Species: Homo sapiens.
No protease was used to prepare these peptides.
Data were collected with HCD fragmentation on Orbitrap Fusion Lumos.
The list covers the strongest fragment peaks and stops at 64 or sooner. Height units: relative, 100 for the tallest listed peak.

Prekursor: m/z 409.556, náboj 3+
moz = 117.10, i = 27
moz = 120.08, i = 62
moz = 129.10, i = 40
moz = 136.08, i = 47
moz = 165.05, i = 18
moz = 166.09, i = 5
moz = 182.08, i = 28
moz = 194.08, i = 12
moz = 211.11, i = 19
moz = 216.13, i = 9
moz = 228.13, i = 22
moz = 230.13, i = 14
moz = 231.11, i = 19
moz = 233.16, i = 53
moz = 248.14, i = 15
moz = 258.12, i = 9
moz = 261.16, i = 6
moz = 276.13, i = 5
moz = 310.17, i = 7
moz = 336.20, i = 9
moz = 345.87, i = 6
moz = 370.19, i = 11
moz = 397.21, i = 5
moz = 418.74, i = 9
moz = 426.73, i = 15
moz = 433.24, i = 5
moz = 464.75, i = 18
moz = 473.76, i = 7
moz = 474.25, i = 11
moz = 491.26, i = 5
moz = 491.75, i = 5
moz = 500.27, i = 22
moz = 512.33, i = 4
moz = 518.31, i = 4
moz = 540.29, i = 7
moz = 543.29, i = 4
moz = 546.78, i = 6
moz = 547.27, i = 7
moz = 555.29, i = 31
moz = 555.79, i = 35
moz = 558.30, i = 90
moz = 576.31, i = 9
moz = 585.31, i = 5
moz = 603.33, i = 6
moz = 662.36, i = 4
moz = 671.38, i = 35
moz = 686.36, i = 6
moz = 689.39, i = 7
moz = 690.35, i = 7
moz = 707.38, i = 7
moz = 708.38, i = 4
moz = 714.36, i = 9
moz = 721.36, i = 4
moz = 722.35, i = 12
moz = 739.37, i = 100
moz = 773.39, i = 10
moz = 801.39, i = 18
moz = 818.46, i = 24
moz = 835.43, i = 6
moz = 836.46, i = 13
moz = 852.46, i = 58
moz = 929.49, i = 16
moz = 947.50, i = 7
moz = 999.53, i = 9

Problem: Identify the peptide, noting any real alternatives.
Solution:
  VQFIGRESKY, probability 99%

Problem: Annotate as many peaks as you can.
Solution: 182.08: y1+, 310.17: y2+, 397.21: y3+, 739.37: y6+, 370.19: y6++, 852.46: y7+, 426.73: y7++, 999.53: y8+, 500.27: y8++, 228.13: b2+, 721.36: y6-H2O+, 722.35: y6-NH3+, 835.43: y7-NH3+, 491.26: y8-H2O++, 491.75: y8-NH3++, 555.29: y9-H2O++, 555.79: y9-NH3++, 211.11: b2-NH3+, 216.13: int(SK), 233.16: int(FI-CO), 248.14: int(QF-CO), 261.16: int(FI), 276.13: int(QF), 120.08: imm(F), 136.08: imm(Y)

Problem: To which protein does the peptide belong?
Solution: Mitochondrial carrier homolog 2 (MTCH2, Q9Y6C9), residues 150 to 159.